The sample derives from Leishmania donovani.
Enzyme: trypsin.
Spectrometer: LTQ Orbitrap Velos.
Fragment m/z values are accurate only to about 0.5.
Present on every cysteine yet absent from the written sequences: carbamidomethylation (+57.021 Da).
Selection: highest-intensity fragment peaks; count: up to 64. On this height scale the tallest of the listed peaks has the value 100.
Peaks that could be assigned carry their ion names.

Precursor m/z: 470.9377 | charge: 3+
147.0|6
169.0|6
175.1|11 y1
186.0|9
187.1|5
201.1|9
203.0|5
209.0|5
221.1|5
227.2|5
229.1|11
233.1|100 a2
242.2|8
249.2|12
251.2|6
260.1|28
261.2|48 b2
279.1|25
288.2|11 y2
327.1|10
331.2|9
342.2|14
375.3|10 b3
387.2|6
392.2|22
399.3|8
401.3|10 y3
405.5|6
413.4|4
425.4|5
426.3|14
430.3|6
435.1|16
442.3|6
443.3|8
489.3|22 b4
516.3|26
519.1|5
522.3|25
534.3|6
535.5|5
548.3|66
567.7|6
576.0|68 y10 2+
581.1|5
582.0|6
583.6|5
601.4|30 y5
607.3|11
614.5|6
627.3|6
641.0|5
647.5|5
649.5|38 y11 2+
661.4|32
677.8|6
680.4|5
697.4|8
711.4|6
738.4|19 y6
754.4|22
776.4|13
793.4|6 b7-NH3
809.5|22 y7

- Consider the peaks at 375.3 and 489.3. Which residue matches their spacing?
  The spacing of 114.0 matches asparagine (N), whose residue mass is 114.0.

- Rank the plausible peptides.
  #1 IFNNIAHEALLR - confident, 99%